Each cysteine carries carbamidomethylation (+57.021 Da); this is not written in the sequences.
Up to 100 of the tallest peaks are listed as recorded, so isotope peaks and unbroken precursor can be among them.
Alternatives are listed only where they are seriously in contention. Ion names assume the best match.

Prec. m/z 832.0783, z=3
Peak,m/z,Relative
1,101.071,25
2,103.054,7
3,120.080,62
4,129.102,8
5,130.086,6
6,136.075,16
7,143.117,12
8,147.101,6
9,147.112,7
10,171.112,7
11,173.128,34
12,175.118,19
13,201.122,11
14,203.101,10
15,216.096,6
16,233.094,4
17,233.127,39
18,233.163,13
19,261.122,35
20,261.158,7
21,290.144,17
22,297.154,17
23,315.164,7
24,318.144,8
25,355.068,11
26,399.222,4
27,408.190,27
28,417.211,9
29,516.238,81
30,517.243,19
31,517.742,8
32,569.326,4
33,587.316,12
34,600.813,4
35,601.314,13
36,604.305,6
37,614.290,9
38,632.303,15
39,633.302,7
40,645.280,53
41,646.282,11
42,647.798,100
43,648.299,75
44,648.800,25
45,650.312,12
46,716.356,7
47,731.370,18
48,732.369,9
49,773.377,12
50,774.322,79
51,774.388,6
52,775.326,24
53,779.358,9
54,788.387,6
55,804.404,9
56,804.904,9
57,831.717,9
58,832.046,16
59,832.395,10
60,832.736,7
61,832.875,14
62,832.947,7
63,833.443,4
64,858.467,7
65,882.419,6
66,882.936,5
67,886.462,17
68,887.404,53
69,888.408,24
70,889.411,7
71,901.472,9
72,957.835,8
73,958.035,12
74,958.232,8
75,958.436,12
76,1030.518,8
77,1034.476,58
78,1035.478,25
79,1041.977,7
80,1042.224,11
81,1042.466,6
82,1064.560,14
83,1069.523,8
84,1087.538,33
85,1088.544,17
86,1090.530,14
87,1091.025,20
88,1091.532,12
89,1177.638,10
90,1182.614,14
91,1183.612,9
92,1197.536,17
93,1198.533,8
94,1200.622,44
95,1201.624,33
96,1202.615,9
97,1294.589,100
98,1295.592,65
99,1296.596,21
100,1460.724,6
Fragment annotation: 175.118 y1, 290.144 y2, 516.238 y4, 645.280 y5, 774.322 y6, 887.404 y7, 1034.476 y8, 1197.536 y9, 1294.589 y10, 647.798 y10²⁺, 882.419 y15²⁺, 1090.530 y19²⁺, 315.164 b3, 632.303 b6, 731.370 b7, 788.387 b8, 901.472 b9, 1030.518 b10, 1087.538 b11, 1200.622 b12, 1460.724 b14, 297.154 b3-H2O, 614.290 b6-H2O, 1069.523 b11-H2O, 1182.614 b12-H2O, 604.305 a6, 143.117 internal GL-CO, 171.112 internal GL, 216.096 internal SQ, 233.127 internal PY-CO, 233.163 internal FL-CO, 261.122 internal PY, 261.158 internal FL, 318.144 internal PGY, 399.222 internal VGLE, 408.190 internal PYF, 417.211 internal PGYV, 587.316 internal PGYVGL, 650.312 internal PYFLE, 779.358 internal PYFLEE, 101.071 Imm-Q, 120.080 Imm-F, 136.075 Imm-Y, 517.243 y4 iso1, 633.302 b6 iso1, 646.282 y5 iso1, 648.299 y10²⁺ iso1, 648.800 y10²⁺ iso2, 732.369 b7 iso1, 775.326 y6 iso1, 888.408 y7 iso1, 889.411 y7 iso2, 1035.478 y8 iso1, 1088.544 b11 iso1, 1091.025 y19²⁺ iso1, 1091.532 y19²⁺ iso2, 1183.612 b12-H2O iso1, 1198.533 y9 iso1, 1201.624 b12 iso1, 1295.592 y10 iso1, 1296.596 y10 iso2
Peptide call: VSQPGYVGLEGLPYFLEEPEDR [99%]
Molecular formula: C114H168N26O37; Precursor mass error: +2.7 ppm; Bond coverage: 16 of 21; Order not shown by the fragments: V1-Q3, P4-Y6, P19-E20

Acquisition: The biological material was derived from Homo sapiens. Experimental condition: material: urine. The method of fragmentation was HCD.